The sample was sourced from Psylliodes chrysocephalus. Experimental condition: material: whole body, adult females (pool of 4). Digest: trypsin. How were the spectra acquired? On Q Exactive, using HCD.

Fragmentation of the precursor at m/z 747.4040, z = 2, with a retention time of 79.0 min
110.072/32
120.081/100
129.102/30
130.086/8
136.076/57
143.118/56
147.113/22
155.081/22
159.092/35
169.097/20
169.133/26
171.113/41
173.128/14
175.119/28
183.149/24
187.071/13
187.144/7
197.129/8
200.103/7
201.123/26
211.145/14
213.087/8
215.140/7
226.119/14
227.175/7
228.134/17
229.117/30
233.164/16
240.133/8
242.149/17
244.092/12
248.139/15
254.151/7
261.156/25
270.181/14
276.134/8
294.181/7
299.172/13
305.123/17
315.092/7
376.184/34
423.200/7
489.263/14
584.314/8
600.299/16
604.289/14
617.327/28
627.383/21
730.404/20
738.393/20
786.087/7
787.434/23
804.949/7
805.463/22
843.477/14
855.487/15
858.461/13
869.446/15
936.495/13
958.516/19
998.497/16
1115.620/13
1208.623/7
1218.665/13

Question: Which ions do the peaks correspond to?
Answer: 147.113: y1; 617.327: y5; 730.404: y6; 958.516: y8; 1218.665: y10; 276.134: b2; 423.200: b3; 129.102: y1-18; 130.086: y1-17; 600.299: y5-17; 248.139: a2; 738.393: parent-18^2; 376.184: int(FID); 120.081: imm(F)

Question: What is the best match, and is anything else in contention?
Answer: QFFIDLIENNLK
Match confidence: high, 99%

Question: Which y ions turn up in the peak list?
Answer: y1, y5, y6, y8 and y10.

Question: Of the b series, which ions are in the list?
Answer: b2 and b3.

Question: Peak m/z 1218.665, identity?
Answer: m/z 1218.665: y10, the last 10 residues (FIDLIENNLK), charge 1+.